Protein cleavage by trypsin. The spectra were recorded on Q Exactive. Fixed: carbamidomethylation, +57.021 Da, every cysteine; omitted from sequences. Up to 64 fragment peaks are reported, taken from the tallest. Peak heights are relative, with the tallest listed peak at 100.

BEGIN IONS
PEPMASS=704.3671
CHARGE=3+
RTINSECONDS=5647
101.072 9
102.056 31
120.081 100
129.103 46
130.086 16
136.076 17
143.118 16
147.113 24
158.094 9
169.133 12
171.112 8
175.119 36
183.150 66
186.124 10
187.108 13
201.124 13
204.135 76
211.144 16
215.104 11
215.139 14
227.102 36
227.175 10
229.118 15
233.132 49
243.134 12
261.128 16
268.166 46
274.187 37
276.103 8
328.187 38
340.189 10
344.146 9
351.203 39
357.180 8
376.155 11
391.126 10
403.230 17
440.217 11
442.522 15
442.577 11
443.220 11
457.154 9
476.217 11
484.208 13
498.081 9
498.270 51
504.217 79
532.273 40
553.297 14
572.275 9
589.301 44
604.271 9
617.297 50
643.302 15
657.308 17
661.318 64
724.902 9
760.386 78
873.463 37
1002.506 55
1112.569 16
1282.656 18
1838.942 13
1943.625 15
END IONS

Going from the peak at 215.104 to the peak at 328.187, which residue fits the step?
Spacing 113.083 -> leucine or isoleucine (L/I), residue mass 113.084.

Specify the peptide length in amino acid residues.
Peptide length = 18 residues.

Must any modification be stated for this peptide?
Modifications to report: none.

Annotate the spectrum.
{"175.12": "y1 +R", "274.19": "y2 +V", "403.23": "y3 +E", "532.27": "y4 +E", "661.32": "y5 +E", "760.39": "y6 +V", "873.46": "y7 +L", "1002.51": "y8 +E", "215.10": "b2 +VD", "328.19": "b3 +L", "657.31": "b6 +VDD", "158.09": "y1-NH3", "643.30": "y5-H2O", "187.11": "a2", "340.19": "internal PEL", "457.15": "internal DDPE", "102.06": "immonium E"}

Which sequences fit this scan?
VDLVDDPELIELVEEEVR (confidence 99%)

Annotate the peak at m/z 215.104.
Peak m/z 215.104 -> b2: the first 2 residues (VD), charge 1+.

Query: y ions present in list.
y1, y2, y3, y4, y5, y6, y7 and y8.

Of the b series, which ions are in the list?
b2, b3 and b6.

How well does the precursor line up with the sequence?
Theoretical m/z = 704.3633, thus error = +5.4 ppm.